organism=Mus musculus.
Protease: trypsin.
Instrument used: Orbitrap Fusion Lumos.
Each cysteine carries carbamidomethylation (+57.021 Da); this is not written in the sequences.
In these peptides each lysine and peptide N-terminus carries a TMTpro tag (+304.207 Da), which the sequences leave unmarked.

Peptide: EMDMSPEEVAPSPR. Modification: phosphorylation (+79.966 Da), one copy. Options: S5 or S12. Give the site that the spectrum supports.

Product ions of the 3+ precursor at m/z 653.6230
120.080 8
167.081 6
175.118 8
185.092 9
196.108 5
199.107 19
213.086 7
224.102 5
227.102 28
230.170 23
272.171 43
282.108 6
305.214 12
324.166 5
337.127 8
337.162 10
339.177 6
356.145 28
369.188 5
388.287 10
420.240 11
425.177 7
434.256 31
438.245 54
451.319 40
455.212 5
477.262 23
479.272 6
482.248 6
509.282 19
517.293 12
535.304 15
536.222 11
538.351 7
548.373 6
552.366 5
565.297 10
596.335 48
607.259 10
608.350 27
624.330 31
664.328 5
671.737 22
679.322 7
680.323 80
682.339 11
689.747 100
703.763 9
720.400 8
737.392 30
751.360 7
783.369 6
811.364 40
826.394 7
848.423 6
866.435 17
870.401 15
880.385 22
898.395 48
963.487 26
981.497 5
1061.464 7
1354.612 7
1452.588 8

The ions y4 at 536.222, y5 at 607.259 and b5 at 898.395 fit S12 and not S5. With the modification at S12, the peptide reads EMDMSPEEVAPS[Phospho]PR.

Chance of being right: 99%
Peak assignments:
b3 680.323
y4-H3PO4 438.245
b5 898.395
y2 272.171
b4 811.364
b1 434.256
y7-H3PO4 737.392
internal PE 227.102
internal PEE 356.145
y6-H3PO4 608.350
y9-H3PO4 963.487
b5-H2O 880.385
y5-H3PO4 509.282
internal PE-CO 199.107
y8-H3PO4 866.435
a5 870.401
intact tag 305.214
y4 536.222
y5 607.259
b2 565.297
internal SP 185.092
y1 175.118
y9 1061.464
y9-H3PO4^2 482.248
a4 783.369
internal SP-H2O 167.081
internal PEEV 455.212